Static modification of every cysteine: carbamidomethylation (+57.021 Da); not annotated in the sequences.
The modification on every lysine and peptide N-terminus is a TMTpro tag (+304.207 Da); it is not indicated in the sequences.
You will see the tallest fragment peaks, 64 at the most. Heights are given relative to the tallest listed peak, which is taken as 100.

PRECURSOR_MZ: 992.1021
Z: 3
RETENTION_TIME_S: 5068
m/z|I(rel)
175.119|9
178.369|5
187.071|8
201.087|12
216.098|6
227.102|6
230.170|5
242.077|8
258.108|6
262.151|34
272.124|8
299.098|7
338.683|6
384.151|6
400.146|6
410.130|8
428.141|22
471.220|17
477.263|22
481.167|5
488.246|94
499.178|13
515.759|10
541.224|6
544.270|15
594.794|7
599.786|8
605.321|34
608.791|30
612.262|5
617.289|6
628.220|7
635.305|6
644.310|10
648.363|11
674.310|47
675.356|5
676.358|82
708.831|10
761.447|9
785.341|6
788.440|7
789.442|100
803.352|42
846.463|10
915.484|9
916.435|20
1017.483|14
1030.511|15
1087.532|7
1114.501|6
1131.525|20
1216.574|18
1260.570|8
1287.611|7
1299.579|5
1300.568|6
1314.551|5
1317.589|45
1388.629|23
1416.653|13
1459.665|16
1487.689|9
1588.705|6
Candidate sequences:
- GDQALGS[Phospho]DGEAEAAGENTIEGEPESR at M+1, high, 90%
Modified residues: phosphorylation on S7 | Theoretical neutral mass: 2972.2845 Da | Matched intensity: 79% | Observed mass: 2973.284 Da (M+1 peak)
Peak annotations: 789.44 = b5; 488.25 = y4; 676.36 = b4; 674.31 = y6; 1317.59 = y12; 803.35 = y7; 262.15 = y2; 605.32 = b3; 1388.63 = y13; 477.26 = b2; 916.44 = y8; 1131.53 = y10; 1216.57 = b10-H3PO4; 471.22 = y4-NH3; 1459.67 = y14; 1030.51 = b8-H3PO4; 1017.48 = y9; 1416.65 = b12-H3PO4; 201.09 = EA internal; 648.36 = a4; 846.46 = b6; 175.12 = y1; 761.45 = a5; 1487.69 = b13-H3PO4; 915.48 = b7-H3PO4; 272.12 = AEA internal; 1260.57 = y11; 187.07 = GE internal; 1287.61 = b11-H3PO4; 1087.53 = b9-H3PO4; 216.10 = NT internal; 227.10 = EP internal; 785.34 = y7-H2O; 258.11 = GEA internal; 1114.50 = y10-NH3; 1300.57 = y12-NH3; 1588.71 = y15; 617.29 = y5; 1314.55 = b10; 1299.58 = y12-H2O

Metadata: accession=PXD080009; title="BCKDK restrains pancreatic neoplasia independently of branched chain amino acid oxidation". Species sampled: Mus musculus. Sample details: material: pancreas tissue; extract: phosphopeptide enrichment (Fe-NTA). Peptides were produced with trypsin as the protease. These are HCD spectra acquired on Orbitrap Fusion Lumos.